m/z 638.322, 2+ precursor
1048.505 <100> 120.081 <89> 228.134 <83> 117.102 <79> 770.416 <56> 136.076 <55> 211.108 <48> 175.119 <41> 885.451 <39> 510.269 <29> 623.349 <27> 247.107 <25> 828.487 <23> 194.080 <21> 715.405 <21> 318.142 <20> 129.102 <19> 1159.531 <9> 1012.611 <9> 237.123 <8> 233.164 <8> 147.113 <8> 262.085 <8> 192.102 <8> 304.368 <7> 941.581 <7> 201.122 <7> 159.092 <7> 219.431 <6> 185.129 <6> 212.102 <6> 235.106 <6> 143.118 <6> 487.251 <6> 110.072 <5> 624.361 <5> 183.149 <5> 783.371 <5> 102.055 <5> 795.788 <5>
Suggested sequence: VQYDFLSTFR [very high, 99%]
Molecular formula: C60H86N14O17 | Monoisotopic mass: 1274.6295 Da | Bonds covered: 6 of 9 | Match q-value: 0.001 | From protein: Uncharacterized protein (PCOR1329_LOCUS83699, A0ABN9YEN6) | Residues: 255-264 | Observed mass: 1274.629 Da
Marked peaks:
175.119	y1
510.269	y4
623.349	y5
770.416	y6
885.451	y7
1048.505	y8
228.134	b2
1159.531	y9-NH3
211.108	b2-NH3
201.122	internal LS
120.081	imm. F
136.076	imm. Y

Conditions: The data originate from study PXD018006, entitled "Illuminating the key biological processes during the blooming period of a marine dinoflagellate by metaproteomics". This one is from Prorocentrum donghaiense. Conditions of this sample: material: cells (field phytoplankton); setting: coastal sea, dinoflagellate bloom area; extract: tryptic peptides, high-pH reversed-phase fraction. The sample was digested using trypsin. Measured on Q Exactive HF (HCD).